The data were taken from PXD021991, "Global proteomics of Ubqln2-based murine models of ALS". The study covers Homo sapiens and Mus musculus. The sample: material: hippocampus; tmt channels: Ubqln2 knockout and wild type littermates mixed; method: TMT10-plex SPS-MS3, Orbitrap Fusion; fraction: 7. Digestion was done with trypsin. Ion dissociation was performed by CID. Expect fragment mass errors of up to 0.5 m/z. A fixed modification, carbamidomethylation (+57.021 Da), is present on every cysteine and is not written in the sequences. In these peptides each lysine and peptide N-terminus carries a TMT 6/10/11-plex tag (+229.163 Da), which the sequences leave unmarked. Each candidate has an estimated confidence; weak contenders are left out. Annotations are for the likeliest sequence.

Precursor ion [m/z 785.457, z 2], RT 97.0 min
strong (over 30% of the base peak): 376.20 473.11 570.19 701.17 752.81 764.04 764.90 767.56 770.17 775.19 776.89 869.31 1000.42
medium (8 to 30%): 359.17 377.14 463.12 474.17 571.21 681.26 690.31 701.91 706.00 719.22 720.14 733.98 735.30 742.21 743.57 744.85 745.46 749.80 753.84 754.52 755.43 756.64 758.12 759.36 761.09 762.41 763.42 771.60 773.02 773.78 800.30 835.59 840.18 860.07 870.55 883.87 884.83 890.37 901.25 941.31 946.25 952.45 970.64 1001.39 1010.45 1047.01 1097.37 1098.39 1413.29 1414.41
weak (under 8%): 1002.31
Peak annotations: 376.20: y1, 570.19: y3, 701.17: y4, 800.30: y5, 1000.42: y7, 770.17: b5, 869.31: b6, 1097.37: b8, 742.21: a5, 359.17: b1 or y1-NH3, 473.11: y2 or b2, 377.14: y1 isotope, 571.21: y3 isotope, 1001.39: y7 isotope
Candidate peptides: {"ENPSLVMPPK": "99%"}
Modified residues: only the fixed ones | Chemical formula: C65[13C]8H122N14[15N]2O19S | Theoretical neutral mass: 1568.9002 Da | Bonds covered: 6 of 9 | Protein's organism: Mus musculus